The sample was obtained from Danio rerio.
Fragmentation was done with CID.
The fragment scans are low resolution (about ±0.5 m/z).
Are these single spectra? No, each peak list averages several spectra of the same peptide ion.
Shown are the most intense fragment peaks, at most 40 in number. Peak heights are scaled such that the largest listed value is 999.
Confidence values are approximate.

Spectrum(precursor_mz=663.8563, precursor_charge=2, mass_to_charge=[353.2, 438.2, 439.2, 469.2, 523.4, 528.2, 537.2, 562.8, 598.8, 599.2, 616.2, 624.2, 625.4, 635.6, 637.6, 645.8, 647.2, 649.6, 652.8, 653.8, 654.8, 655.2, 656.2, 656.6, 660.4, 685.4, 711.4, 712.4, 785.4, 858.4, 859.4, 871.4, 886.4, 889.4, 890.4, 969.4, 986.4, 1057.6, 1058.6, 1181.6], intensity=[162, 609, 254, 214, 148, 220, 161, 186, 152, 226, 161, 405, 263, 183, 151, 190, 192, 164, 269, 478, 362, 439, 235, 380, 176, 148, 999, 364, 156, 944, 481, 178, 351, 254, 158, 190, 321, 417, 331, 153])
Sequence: VGIAQFSSVYQK [very high]
Modified residues: none; Chemical formula: C61H95N15O18; Theoretical neutral mass: 1325.6980 Da; Bond coverage: 7 of 11; Stretches of unproven order: V1-I3, Y10-K12
Explained peaks: 438.2 y3, 469.2 b5, 537.2 y4, 599.2 b6-NH3, 616.2 b6, 624.2 y5, 655.2 precursor-H2O 2+, 685.4 b7-H2O, 711.4 y6, 712.4 y6 13C, 858.4 y7, 859.4 y7 13C, 871.4 b9-H2O, 889.4 b9, 890.4 b9 13C, 969.4 y8-NH3, 986.4 y8, 1057.6 y9, 1058.6 y9 13C